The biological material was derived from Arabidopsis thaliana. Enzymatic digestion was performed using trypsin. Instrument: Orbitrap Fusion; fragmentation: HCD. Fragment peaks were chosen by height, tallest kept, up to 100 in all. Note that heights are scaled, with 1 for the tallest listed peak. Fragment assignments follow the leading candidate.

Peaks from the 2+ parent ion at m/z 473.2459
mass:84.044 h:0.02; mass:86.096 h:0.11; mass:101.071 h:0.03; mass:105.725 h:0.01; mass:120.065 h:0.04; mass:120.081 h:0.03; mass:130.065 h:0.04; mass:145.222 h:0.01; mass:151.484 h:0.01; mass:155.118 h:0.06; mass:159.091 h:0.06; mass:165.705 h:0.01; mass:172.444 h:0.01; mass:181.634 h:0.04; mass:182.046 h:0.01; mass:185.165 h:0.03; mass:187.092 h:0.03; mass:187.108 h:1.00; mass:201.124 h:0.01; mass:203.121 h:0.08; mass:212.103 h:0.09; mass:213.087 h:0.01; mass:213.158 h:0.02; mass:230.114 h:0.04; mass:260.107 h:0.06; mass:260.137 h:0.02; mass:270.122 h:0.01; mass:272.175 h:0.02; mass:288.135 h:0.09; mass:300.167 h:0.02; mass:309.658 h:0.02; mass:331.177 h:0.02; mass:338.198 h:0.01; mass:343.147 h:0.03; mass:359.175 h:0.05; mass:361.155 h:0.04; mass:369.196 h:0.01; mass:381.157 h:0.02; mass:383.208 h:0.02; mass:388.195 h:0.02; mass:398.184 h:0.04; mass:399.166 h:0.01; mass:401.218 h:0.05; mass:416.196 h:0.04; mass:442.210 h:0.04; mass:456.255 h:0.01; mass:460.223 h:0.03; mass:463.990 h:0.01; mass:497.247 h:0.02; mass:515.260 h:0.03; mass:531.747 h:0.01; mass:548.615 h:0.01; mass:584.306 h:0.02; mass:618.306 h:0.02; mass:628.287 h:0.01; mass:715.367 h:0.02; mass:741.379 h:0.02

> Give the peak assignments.
y2 +PA	187.11
y6	715.37
b3 +VMQ	359.18
b4 +T	460.22
b4-H2O	442.21
b5-H2O	628.29
b6-H2O	741.38
a2	203.12
a3	331.18
int(QT-H2O)	212.10
int(QT)	230.11
int(MQ)	260.11
int(TW-CO)	260.14
int(TW-H2O)	270.12
int(TW)	288.14
int(MQT)	361.16
int(TWL-H2O)	383.21
int(QTW-H2O)	398.18
int(TWL)	401.22
int(QTW)	416.20
immonium Q-NH3	84.04
immonium L/I	86.10
immonium Q	101.07
immonium W	159.09

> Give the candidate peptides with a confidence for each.
VMQTWLPA
Confidence in the match: 90%
Alternatives: none

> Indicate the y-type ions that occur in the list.
y2 and y6.

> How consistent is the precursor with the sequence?
Calculation gives m/z 473.2468, hence an error of -1.8 ppm.

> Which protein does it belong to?
Elongation factor 2 (LOS1, Q9ASR1), residues 321 to 328.